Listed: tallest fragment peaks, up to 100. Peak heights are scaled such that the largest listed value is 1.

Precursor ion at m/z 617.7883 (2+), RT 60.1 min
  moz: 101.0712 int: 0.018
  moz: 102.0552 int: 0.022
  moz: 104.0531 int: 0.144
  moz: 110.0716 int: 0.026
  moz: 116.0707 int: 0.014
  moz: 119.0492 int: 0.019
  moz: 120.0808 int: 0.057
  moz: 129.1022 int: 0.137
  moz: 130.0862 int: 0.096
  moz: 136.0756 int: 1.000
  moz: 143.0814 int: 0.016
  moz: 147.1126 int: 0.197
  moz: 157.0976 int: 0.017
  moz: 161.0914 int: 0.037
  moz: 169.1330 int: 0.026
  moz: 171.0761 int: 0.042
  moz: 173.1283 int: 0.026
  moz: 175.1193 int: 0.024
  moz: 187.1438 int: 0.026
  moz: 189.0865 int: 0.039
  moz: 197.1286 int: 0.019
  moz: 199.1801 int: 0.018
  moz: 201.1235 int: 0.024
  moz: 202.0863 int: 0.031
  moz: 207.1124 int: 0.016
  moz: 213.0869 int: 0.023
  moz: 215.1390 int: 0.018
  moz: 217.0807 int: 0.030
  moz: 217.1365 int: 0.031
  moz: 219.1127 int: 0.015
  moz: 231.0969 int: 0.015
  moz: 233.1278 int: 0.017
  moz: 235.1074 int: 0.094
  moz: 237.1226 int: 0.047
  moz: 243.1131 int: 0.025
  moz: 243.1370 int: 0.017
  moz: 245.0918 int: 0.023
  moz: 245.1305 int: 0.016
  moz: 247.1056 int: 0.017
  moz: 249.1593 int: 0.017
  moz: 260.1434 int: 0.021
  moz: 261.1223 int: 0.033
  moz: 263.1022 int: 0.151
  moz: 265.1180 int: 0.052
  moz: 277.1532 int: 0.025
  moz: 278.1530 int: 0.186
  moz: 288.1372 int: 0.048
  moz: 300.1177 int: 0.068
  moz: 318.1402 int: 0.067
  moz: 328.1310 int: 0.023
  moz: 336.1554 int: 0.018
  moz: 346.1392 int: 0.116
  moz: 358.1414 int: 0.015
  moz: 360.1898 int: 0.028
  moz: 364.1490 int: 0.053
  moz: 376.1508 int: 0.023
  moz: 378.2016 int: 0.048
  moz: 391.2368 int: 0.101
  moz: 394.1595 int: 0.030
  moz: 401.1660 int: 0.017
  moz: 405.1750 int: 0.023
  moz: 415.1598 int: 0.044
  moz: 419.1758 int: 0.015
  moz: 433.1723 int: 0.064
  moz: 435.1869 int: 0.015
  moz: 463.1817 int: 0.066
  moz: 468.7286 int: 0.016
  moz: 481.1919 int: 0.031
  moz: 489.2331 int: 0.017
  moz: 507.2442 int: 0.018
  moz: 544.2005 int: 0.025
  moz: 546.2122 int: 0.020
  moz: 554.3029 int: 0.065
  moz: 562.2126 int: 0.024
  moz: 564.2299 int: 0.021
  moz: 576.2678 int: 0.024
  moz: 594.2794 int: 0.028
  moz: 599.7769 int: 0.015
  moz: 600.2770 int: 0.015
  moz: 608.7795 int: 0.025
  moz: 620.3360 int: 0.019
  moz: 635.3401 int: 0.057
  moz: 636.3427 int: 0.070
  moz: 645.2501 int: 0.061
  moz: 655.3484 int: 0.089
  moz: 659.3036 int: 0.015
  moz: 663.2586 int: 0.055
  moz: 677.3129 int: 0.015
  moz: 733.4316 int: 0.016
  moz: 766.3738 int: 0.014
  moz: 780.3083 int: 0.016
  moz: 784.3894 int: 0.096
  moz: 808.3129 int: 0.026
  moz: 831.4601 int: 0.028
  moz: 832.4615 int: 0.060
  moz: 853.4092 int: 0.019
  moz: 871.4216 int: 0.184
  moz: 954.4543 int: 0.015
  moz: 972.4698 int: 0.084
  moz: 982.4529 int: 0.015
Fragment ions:
mz,ion
147.1126,y1+
278.1530,y2+
391.2368,y3+
554.3029,y4+
655.3484,y5+
784.3894,y6+
871.4216,y7+
972.4698,y8+
263.1022,b2+
364.1490,b3+
129.1022,y1-H2O+
130.0862,y1-NH3+
260.1434,y2-H2O+
766.3738,y6-H2O+
853.4092,y7-H2O+
954.4543,y8-H2O+
245.0918,b2-H2O+
346.1392,b3-H2O+
433.1723,b4-H2O+
562.2126,b5-H2O+
663.2586,b6-H2O+
235.1074,a2+
336.1554,a3+
608.7795,p-H2O++
161.0914,int TS-CO
171.0761,int TS-H2O
189.0865,int TS
213.0869,int ET-H2O
217.0807,int SE
217.1365,int LM-CO
231.0969,int ET
237.1226,int YT-CO
245.1305,int LM
247.1056,int YT-H2O
249.1593,int YL-CO
265.1180,int YT
277.1532,int YL
360.1898,int TYL-H2O
376.1508,int ETY-H2O
378.2016,int TYL
394.1595,int ETY
419.1758,int TSET
481.1919,int YTSE
507.2442,int ETYL
102.0552,imm. E
104.0531,imm. M
136.0756,imm. Y
Peptide candidates:
* (fo)-AYTSETYLMK, probability 0.85
* something unlisted, probability 0.15
Monoisotopic mass: 1233.5587 Da
Precursor error: +2.7 ppm
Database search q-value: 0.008
Neutral mass: 1233.562 Da

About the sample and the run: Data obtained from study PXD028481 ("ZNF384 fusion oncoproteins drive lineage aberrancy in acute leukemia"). Organism of origin: Homo sapiens. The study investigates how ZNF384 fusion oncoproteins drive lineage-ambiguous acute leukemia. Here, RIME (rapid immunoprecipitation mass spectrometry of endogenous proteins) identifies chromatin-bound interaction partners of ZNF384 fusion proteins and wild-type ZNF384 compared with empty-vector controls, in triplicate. Sample details: extract: RIME chromatin immunoprecipitation. Digested with trypsin. Acquisition details: instrument Q Exactive, fragmentation HCD.